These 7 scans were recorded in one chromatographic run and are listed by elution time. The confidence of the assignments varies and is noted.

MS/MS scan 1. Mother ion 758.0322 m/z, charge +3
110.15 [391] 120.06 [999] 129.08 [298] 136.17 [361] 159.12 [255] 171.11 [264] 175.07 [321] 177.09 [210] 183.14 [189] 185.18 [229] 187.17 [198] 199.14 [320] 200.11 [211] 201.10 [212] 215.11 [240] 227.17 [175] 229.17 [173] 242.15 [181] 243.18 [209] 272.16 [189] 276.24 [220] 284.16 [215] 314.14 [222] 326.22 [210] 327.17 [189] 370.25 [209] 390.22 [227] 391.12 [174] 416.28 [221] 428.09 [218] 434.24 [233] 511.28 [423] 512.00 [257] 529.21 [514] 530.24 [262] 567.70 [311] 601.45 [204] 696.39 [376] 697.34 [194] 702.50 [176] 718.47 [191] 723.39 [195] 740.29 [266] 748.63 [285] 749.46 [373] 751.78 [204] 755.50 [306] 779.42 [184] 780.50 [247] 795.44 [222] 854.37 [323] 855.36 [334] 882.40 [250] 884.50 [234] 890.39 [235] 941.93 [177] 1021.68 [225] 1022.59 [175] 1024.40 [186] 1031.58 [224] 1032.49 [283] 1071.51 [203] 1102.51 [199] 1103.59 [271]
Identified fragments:
175.07: y_1 +R
434.24: y_4 +STA
696.39: y_6 +FD
795.44: y_7 +V
882.40: y_8 +S
529.21: b_4
370.25: b_6++ +PL
854.37: b_7 +D
511.28: b_4-H2O
110.15: immonium H
120.06: immonium F
136.17: immonium Y
697.34: y_6 13C
Suggested sequence: HDYLPLDFQASTSVFDSTAR via the M+2 peak
Estimated probability: 0.99
Modifications: none

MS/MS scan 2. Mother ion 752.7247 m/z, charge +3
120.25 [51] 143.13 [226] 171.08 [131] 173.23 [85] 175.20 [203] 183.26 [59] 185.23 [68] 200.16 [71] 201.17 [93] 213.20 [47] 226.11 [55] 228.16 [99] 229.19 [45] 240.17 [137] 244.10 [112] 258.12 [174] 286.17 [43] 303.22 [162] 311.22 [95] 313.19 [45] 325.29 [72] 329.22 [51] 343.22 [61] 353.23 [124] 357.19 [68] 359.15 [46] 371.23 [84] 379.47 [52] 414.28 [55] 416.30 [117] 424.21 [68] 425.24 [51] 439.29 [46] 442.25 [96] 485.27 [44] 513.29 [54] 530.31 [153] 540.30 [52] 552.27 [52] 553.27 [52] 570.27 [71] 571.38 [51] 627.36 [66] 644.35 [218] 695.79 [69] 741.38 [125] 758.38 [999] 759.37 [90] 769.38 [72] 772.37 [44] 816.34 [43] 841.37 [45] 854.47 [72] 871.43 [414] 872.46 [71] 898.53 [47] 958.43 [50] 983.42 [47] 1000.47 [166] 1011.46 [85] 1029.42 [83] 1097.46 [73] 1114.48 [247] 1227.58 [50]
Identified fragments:
175.20: y_1 +R
303.22: y_2 +Q
416.30: y_3 +L
530.31: y_4 +N
644.35: y_5 +N
758.38: y_6 +N
871.43: y_7 +I
1000.47: y_8 +E
1114.48: y_9 +N
1227.58: y_10 +L
171.08: b_2 +GI
258.12: b_3 +S
371.23: b_4 +I
442.25: b_5 +A
570.27: b_6 +Q
772.37: b_8 +TT
958.43: b_10 +EG
1029.42: b_11 +A
286.17: y_2-NH3
513.29: y_4-NH3
627.36: y_5-NH3
854.47: y_7-NH3
240.17: b_3-H2O
353.23: b_4-H2O
424.21: b_5-H2O
552.27: b_6-H2O
1011.46: b_11-H2O
143.13: a_2
343.22: a_4
414.28: a_5
759.37: y_6 13C
872.46: y_7 13C
Suggested sequence: GISIAQTTEGALNEINNNLQR
Estimated probability: 0.99
Modifications: none
Mass error: +0.7 ppm

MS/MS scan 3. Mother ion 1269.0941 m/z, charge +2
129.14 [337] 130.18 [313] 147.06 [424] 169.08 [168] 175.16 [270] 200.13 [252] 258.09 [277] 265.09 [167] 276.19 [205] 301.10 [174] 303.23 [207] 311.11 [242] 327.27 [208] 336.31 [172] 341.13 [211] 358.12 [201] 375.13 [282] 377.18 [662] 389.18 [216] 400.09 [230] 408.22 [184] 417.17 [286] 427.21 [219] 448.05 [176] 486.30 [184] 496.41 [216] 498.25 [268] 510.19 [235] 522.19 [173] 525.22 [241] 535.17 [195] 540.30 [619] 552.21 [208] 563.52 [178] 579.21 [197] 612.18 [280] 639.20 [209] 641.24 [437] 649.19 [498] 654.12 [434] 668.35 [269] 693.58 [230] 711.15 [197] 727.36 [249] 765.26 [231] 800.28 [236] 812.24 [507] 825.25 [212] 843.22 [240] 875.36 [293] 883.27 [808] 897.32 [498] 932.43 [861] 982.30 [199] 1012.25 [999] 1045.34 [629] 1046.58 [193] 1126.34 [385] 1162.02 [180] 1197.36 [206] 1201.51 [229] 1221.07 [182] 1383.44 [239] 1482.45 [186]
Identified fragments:
147.06: y_1 +K
276.19: y_2 +E
377.18: y_3 +T
540.30: y_4 +Y
641.24: y_5 +T
875.36: y_7 +SF
932.43: y_8 +G
1045.34: y_9 +I
1201.51: y_11 +GV
525.22: b_3 +[Acetyl]-YRY
654.12: b_4 +E
897.32: b_6 +QD
1012.25: b_7 +D
1126.34: b_8 +N
129.14: y_1-H2O
258.09: y_2-H2O
522.19: y_4-H2O
765.26: b_5-NH3
Suggested sequence: [Acetyl]-YRYEQDDNPLGVIGSFTYTEK
Estimated probability: 0.70
Other possibilities: another sequence or form (0.30)

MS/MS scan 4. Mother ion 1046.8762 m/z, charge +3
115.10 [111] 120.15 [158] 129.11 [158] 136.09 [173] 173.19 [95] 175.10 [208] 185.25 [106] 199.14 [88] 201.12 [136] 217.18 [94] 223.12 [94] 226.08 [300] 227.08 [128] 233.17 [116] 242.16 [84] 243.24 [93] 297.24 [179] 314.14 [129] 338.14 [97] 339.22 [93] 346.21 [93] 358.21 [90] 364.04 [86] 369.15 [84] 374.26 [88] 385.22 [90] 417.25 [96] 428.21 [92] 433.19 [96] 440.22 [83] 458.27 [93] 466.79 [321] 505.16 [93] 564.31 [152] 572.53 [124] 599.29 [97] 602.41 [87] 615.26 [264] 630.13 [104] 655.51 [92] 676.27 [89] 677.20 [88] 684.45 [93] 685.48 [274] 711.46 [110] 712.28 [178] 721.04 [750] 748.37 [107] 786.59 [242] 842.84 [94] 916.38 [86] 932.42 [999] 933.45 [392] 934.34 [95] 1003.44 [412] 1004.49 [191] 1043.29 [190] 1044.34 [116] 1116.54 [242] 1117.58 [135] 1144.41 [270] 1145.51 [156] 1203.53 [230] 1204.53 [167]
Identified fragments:
175.10: y_1 +R
417.25: y_3 +NK
564.31: y_4 +F
748.37: y_6 +AL
932.42: y_8 +PS
466.79: y_8++
1003.44: y_9 +A
1116.54: y_10 +L
1203.53: y_11 +S
602.41: y_11++
346.21: b_3 +MTL
615.26: b_5 +LR
712.28: b_6 +P
1144.41: b_10
685.48: b_12++ +PQ
721.04: b_13++ +A
786.59: b_14++ +M
842.84: b_15++ +L
136.09: immonium Y
933.45: y_8 13C
1004.49: y_9 13C
1117.58: y_10 13C
1145.51: b_10 13C
1204.53: y_11 13C
Suggested sequence: MTLLRPESDTPQAMLSYSLAPSALFNKR via the M+1 peak
Estimated probability: 0.99
Modifications: none
Protein: Uncharacterized protein (SPN3US_0099, G5DEJ2)

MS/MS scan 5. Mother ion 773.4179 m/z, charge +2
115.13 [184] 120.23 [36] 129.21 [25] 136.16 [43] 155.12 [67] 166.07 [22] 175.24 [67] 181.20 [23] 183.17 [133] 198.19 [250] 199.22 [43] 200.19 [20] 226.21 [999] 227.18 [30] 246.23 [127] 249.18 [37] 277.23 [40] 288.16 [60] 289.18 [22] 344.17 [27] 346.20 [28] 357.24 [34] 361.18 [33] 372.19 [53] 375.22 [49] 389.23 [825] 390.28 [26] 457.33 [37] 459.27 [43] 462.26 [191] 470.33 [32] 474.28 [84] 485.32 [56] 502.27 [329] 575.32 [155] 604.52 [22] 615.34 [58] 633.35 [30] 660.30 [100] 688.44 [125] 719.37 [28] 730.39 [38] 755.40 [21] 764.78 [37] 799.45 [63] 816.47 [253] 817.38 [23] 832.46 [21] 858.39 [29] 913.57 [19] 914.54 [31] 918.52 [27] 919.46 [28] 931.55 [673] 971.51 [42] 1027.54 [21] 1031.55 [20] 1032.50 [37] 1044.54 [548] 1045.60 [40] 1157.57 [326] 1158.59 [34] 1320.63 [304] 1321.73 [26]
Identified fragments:
175.24: y_1 +R
246.23: y_2 +A
375.22: y_3 +E
462.26: y_4 +S
575.32: y_5 +L
688.44: y_6 +L
816.47: y_7 +Q
931.55: y_8 +D
1044.54: y_9 +I
1157.57: y_10 +L
1320.63: y_11 +Y
226.21: b_2 +[Delta:H(2)C(2)]-AQ
389.23: b_3 +Y
502.27: b_4 +L
615.34: b_5 +I
730.39: b_6 +D
858.39: b_7 +Q
971.51: b_8 +L
357.24: y_3-H2O
799.45: y_7-NH3
913.57: y_8-H2O
914.54: y_8-NH3
1027.54: y_9-NH3
372.19: b_3-NH3
485.32: b_4-NH3
198.19: a_2
361.18: a_3
474.28: a_4
136.16: immonium Y
390.28: b_3 13C
817.38: y_7 13C
1045.60: y_9 13C
1158.59: y_10 13C
1321.73: y_11 13C
Suggested sequence: [Delta:H(2)C(2)]-AQYLIDQLLSEAR
Estimated probability: 0.85
Other possibilities: another sequence or form (0.15)
Modifications: an acetaldehyde adduct on the N-terminus
Mass error: +0.9 ppm

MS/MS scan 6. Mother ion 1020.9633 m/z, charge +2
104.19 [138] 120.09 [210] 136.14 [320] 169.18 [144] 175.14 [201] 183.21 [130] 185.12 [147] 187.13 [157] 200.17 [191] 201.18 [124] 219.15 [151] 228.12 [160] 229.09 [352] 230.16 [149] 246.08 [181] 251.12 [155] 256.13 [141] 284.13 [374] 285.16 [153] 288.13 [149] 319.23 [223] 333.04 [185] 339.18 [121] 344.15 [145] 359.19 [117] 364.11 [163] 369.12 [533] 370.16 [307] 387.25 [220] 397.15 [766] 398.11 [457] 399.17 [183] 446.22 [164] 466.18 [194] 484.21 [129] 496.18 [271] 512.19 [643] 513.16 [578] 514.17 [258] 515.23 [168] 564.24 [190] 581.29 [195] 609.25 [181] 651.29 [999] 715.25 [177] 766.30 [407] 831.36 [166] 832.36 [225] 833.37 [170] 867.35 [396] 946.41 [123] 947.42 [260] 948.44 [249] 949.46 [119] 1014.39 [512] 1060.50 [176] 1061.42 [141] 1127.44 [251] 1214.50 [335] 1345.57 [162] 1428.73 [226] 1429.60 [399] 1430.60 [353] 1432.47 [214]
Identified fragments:
175.14: y_1 +R
319.23: y_3 +SG
466.18: y_4 +F
651.29: y_6 +GQ
766.30: y_7 +N[Deamidated]
867.35: y_8 +T
1014.39: y_9 +F
1127.44: y_10 +L
564.24: y_10++
1214.50: y_11 +S
1345.57: y_12 +M
1432.47: y_13 +S
251.12: b_2 +YS
496.18: b_4 +MN
609.25: b_5 +I
364.11: b_3-H2O
1429.60: b_13-H2O
581.29: a_5
120.09: immonium F
1430.60: b_13-H2O 13C
Suggested sequence: YSMNISMSLFTN[Deamidated]GQFSGR
Estimated probability: 0.99
Modifications: deamidation on N12
Mass error: +1.9 ppm
Protein: Putative major capsid protein (SPN3US_0075, G5DEG8)

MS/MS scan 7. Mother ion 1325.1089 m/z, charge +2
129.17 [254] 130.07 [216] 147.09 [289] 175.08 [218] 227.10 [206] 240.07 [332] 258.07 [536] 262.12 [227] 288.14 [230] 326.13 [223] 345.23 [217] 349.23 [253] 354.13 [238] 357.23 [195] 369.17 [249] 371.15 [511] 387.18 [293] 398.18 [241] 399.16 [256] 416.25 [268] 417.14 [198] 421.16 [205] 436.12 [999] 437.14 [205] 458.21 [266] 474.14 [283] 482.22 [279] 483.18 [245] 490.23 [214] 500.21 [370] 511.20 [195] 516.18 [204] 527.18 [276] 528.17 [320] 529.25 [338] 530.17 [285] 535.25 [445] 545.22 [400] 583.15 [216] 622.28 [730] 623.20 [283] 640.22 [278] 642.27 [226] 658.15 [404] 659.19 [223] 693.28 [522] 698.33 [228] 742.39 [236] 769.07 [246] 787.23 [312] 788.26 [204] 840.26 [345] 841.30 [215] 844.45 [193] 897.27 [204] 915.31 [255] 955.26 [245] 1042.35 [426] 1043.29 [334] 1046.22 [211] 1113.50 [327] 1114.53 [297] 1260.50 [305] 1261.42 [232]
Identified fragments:
147.09: y_1 +K
262.12: y_2 +D
349.23: y_3 +S
436.12: y_4 +S
535.25: y_5 +V
622.28: y_6 +S
693.28: y_7 +A
840.26: y_8 +F
955.26: y_9 +D
1042.35: y_10 +S
1113.50: y_11 +A
1260.50: y_12 +F
288.14: b_3 +ASE
416.25: b_4 +Q
545.22: b_5 +E
658.15: b_6 +L
787.23: b_7 +E
915.31: b_8 +Q
398.18: b_4-H2O
399.16: b_4-NH3
527.18: b_5-H2O
528.17: b_5-NH3
640.22: b_6-H2O
897.27: b_8-H2O
437.14: y_4 13C
623.20: y_6 13C
659.19: b_6 13C
788.26: b_7 13C
841.30: y_8 13C
1043.29: y_10 13C
1261.42: y_12 13C
Suggested sequence: ASEQELEQMASALFASDFASVSSDK via the M+1 peak
Estimated probability: 0.99
Modifications: none

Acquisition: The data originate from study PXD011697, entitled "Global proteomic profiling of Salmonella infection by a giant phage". Sample organism: Salmonella phage SPN3US. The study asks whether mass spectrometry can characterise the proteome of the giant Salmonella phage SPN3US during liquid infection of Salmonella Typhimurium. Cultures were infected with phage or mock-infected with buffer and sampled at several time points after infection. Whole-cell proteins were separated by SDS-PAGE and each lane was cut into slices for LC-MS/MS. Proteins were proteolysed with trypsin. These spectra were measured on Orbitrap Fusion Lumos. The fragment scans are low resolution (about ±0.5 m/z).